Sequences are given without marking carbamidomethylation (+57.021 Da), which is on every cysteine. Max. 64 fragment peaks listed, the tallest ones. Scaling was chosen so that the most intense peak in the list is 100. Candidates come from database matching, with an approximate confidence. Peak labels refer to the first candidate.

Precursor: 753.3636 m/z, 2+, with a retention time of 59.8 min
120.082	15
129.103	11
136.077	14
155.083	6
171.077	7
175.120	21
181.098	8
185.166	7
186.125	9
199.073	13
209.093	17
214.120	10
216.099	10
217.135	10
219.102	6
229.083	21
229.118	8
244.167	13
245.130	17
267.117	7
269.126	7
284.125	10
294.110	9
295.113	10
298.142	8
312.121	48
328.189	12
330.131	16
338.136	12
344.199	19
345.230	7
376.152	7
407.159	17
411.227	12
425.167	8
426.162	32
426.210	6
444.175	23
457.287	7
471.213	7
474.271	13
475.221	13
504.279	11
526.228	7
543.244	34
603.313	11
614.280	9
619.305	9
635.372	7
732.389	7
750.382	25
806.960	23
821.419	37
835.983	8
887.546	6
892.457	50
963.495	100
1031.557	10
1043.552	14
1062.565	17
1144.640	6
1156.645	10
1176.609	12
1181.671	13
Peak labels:
- y1 +R, 175.120
- y3 +AV, 345.230
- y4 +E, 474.271
- y5 +E, 603.313
- y6 +F, 750.382
- y7 +A, 821.419
- y8 +A, 892.457
- y9 +A, 963.495
- y10 +V, 1062.565
- y11 +N, 1176.609
- b2 +(+42.01)-DA, 229.083
- b3 +T, 330.131
- b4 +N, 444.175
- b5 +V, 543.244
- b6 +A, 614.280
- b3-18, 312.121
- b4-18, 426.162
- internal NV-28, 186.125
- internal NV, 214.120
- internal TN, 216.099
- F immonium, 120.082
Likeliest peptide: (+42.01)-DATNVAAAFEEAVR
Probability: 90%
Other possibilities: nothing close
PTMs: acetylation on the N-terminus | Formula: C64H100N18O24 | Calculated mass: 1504.7158 Da | Mass error: -2.1 ppm | Intensity explained: 54% | Cleavages seen: 11 of 13 | Residues the ladder does not order: D1-A2, A12-V13

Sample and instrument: The sample was taken from Homo sapiens. Digestion of the proteins employed trypsin. Ions fragmented via HCD.